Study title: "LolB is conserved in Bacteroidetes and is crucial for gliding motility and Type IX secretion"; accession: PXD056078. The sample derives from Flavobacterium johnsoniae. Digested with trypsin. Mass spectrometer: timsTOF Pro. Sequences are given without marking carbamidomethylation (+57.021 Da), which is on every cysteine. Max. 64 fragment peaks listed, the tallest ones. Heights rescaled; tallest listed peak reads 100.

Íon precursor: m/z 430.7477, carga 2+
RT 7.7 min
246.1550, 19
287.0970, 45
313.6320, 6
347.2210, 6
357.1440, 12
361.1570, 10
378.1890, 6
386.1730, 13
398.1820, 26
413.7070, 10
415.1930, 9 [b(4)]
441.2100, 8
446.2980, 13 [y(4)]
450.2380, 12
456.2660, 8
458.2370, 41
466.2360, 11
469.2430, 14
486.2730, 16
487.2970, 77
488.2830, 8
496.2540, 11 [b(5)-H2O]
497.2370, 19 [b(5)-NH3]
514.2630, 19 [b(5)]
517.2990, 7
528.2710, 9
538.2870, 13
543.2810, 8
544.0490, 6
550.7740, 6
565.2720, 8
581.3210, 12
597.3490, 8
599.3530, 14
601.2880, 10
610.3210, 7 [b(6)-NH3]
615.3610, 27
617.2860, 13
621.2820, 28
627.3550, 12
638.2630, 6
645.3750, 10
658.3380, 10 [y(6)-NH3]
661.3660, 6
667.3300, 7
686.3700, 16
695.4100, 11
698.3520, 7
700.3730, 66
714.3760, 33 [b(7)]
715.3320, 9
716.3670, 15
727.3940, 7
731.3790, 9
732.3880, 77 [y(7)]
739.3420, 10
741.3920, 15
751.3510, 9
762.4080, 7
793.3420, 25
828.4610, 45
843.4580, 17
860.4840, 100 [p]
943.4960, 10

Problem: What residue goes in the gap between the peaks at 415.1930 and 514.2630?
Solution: A gap of 99.0700 fits valine (V), residue mass 99.0684.

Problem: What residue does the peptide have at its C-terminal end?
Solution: K, that is, lysine.

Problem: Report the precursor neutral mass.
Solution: The calculation (m/z − 1.00728) × 2 returns 859.481 Da.

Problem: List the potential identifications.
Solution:
- KGNDVLSK (prob. 98%)

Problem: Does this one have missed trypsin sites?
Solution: Missed sites: 1, after K1.